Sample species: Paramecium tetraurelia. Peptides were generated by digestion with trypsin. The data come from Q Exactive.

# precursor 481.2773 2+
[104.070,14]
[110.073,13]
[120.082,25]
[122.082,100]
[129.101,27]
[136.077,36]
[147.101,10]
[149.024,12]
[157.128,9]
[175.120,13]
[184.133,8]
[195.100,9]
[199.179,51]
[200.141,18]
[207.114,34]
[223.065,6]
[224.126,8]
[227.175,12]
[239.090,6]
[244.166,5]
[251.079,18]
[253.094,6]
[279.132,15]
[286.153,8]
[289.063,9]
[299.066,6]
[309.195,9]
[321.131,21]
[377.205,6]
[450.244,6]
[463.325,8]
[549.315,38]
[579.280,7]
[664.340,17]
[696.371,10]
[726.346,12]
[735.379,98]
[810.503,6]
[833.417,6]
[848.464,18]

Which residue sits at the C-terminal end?
Arginine, symbol R.

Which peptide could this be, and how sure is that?
IIADVFQR (prob. 0.99)

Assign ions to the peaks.
175.12 y1, 450.24 y3, 549.32 y4, 664.34 y5, 735.38 y6, 848.46 y7, 227.18 b2, 286.15 y2-NH3, 199.18 a2, 120.08 F immonium